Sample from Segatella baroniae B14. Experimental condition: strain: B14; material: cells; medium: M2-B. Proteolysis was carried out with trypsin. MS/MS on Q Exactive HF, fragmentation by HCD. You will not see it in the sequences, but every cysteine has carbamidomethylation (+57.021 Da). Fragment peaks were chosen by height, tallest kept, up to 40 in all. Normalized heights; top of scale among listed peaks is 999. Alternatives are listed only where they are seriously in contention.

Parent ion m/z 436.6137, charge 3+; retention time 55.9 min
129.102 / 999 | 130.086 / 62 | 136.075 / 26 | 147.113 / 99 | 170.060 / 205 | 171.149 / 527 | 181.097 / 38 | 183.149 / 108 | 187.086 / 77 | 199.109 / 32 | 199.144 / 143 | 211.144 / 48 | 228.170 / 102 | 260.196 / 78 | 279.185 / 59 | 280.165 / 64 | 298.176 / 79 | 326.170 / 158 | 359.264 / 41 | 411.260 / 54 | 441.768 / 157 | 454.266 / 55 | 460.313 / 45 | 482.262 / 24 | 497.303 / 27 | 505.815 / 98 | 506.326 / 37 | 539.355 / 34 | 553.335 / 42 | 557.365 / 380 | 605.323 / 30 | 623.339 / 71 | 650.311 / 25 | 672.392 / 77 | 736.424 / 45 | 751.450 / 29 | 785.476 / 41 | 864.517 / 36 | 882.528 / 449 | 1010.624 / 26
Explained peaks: {"129.102": "y1-H2O", "130.086": "y1-NH3", "147.113": "y1", "171.149": "a2", "181.097": "int. PT-H2O", "183.149": "int. PL-CO", "199.109": "int. PT", "199.144": "b2", "211.144": "int. PL", "228.170": "int. VK", "260.196": "y2", "279.185": "y5++", "280.165": "int. PTV-H2O", "298.176": "int. PTV", "326.170": "int. PLD", "359.264": "y3", "411.260": "int. PTVL", "441.768": "y8++", "454.266": "int. KPLD", "460.313": "y4", "497.303": "y9-NH3++", "505.815": "y9++", "539.355": "y5-H2O", "557.365": "y5", "623.339": "int. PLDPTV", "672.392": "y6", "785.476": "y7", "864.517": "y8-H2O", "882.528": "y8", "1010.624": "y9"}
Interpretation: VVVKPLDPTVLK
ID confidence: 0.99
Not ruled out: n/a
PTMs: none | Molecular formula: C62H110N14O16 | Monoisotopic mass: 1306.8224 Da | Cleavages seen: 10 of 11 | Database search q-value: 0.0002 | Species: Segatella baroniae | Measured neutral mass: 1306.819 Da